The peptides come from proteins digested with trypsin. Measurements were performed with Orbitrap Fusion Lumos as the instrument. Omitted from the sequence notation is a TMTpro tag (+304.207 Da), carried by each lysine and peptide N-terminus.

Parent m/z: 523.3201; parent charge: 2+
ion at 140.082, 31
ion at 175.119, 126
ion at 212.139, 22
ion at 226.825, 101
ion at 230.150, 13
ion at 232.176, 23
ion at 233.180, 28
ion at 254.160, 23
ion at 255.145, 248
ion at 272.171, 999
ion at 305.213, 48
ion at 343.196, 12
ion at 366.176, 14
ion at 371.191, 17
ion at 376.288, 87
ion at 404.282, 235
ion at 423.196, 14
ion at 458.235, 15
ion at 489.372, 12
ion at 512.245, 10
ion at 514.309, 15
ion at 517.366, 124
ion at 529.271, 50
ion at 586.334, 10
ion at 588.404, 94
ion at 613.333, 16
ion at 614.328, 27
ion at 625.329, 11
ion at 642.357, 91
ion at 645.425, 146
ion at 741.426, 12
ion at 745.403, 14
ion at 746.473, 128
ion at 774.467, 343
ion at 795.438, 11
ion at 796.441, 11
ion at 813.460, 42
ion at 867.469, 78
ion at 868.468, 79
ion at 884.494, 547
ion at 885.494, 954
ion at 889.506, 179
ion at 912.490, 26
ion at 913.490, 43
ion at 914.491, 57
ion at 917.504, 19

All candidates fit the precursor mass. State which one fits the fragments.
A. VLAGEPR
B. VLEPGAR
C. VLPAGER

A fits best. b and y ions matched to peaks: 10 for A, 5 for B and 5 for C.

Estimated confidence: 0.95
Fragment matches: y(2) at 272.171 | b(5) at 774.467 | y(2)-NH3 at 255.145 | b(1) at 404.282 | b(4) at 645.425 | a(5) at 746.473 | y(1) at 175.119 | b(2) at 517.366 | b(3) at 588.404 | y(6) at 642.357 | a(1) at 376.288 | y(5) at 529.271 | tag ion at 305.213 | y(2)-H2O at 254.160 | int(LAGE) at 371.191 | prec-H2O(2+) at 514.309 | y(4) at 458.235 | a(2) at 489.372 | y(6)-NH3 at 625.329 | y(5)-NH3 at 512.245